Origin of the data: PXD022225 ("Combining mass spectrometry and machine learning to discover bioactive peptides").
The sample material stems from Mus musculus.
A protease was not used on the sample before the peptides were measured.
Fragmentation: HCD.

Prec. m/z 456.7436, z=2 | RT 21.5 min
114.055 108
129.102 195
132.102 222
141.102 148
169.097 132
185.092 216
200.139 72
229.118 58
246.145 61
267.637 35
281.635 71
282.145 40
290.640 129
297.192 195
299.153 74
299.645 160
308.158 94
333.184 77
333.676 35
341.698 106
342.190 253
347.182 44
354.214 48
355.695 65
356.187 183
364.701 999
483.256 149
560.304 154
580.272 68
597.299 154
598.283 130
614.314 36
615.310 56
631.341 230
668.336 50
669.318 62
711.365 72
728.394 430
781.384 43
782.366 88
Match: (ac)-AAPAKGENL (0.99)
Mods: acetylation on the N-terminus
Elemental formula: C39H65N11O14
Explained intensity: 69%
Identified fragments: {"132.10": "y1", "246.15": "y2", "560.30": "y5", "631.34": "y6", "728.39": "y7", "364.70": "y7(2+)", "114.06": "b1", "185.09": "b2", "282.15": "b3", "781.38": "b8", "229.12": "y2-NH3", "614.31": "y6-NH3", "711.37": "y7-NH3", "355.70": "y7-H2O(2+)", "356.19": "y7-NH3(2+)", "141.10": "int. AP-CO", "169.10": "int. AP", "200.14": "int. AK", "297.19": "int. PAK", "354.21": "int. PAKG", "483.26": "int. PAKGE", "597.30": "int. PAKGEN"}